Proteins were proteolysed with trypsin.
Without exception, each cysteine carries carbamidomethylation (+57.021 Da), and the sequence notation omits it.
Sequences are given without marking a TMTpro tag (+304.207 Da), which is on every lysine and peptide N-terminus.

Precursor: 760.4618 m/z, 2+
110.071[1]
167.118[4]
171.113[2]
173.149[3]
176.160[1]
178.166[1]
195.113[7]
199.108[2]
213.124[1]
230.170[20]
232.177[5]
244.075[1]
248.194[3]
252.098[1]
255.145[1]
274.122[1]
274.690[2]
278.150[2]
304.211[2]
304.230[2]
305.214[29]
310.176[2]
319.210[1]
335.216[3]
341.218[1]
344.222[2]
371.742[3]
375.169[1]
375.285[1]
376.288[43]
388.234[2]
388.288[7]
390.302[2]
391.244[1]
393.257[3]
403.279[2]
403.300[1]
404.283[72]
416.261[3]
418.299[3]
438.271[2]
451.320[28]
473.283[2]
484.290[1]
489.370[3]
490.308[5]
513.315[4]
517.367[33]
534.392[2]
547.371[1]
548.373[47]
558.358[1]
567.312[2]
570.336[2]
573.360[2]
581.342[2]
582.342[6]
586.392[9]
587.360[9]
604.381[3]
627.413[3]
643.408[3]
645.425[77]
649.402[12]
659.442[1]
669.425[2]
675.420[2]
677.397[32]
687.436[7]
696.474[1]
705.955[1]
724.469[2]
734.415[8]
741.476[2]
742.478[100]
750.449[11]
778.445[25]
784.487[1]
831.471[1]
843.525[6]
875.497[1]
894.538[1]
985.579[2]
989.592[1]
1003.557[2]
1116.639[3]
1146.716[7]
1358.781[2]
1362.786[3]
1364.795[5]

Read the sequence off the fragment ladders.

Precursor at m/z 760.4618 and 2+, hence neutral mass 1518.909 Da.

y series from the C-terminal end, starting value H2O + H+ (19.018):
y1 451.320: +432.302 = K(+304.21)
y2 548.373: +97.053 = P
y3 645.425: +97.052 = P
y4 742.478: +97.053 = P
y5 843.525: +101.047 = T
y6 1003.557: +160.032 = C(+57.02)
y7 1116.639: +113.082 = L/I
From the last y ion to the intact peptide (MH+): 403.28 = V with the terminal +304.21

From the N-terminus, the b series, with one proton (1.007) as its origin:
b1 404.283: +403.276 = V with the terminal +304.21
b2 517.367: +113.084 = L/I
b3 677.397: +160.030 = C(+57.02)
b4 778.445: +101.048 = T
b5 875.497: +97.052 = P
Subtract the last b ion from the whole peptide (MH+, less water): 626.41 = a gap, left open

Match: VLCTPPPK, calculated mass 1518.909 Da. Caveat: nothing in these steps tells L from I.

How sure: firm
Interpreted peaks:
167.118 → internal-PP-CO
171.113 → internal-TP-CO
195.113 → internal-PP
199.108 → internal-TP
274.122 → internal-LC
305.214 → tag ion
371.742 → y4²⁺
375.169 → internal-LCT
376.288 → a1
404.283 → b1
451.320 → y1
489.370 → a2
517.367 → b2
548.373 → y2
627.413 → y3-H2O
645.425 → y3
649.402 → a3
677.397 → b3
724.469 → y4-H2O
742.478 → y4
750.449 → a4
778.445 → b4
843.525 → y5
875.497 → b5
1003.557 → y6
1116.639 → y7